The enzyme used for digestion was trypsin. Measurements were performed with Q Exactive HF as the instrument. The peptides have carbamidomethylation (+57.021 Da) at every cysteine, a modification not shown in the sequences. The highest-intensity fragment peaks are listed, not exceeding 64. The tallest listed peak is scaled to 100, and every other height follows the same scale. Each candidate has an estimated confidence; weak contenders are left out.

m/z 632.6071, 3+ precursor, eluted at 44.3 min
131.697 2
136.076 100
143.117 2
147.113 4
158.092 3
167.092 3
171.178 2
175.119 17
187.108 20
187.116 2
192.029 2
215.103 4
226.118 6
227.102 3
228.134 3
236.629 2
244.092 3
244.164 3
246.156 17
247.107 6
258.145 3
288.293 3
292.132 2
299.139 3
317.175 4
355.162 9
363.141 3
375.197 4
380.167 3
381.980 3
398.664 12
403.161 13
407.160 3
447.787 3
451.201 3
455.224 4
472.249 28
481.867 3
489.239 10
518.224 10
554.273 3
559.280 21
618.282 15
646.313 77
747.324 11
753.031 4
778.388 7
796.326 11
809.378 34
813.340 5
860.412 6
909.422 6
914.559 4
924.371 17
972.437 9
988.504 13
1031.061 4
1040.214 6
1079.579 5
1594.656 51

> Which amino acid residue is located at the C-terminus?
Arginine [R].

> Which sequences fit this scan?
#1 YPQEYDQYYSSPEAR: near certain, 99%

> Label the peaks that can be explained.
136.076 Imm-Y; 646.313 y6; 809.378 y7; 472.249 y4; 559.280 y5; 246.156 y2; 924.371 b7; 175.119 y1; 518.224 b4; 355.162 int(PQE); 972.437 y8; 226.118 int(PQ); 455.224 y4-NH3; 375.197 y3; 227.102 int(PE); 158.092 y1-NH3; 244.092 int(DQ); 236.629 y4++

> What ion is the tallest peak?
The peak at m/z 136.076 comes from Imm-Y, that is, the immonium ion of tyrosine.

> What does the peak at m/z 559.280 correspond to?
Ion y5 is the peak at m/z 559.280: the last 5 residues (SPEAR), charge 1+.

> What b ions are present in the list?
b4 and b7.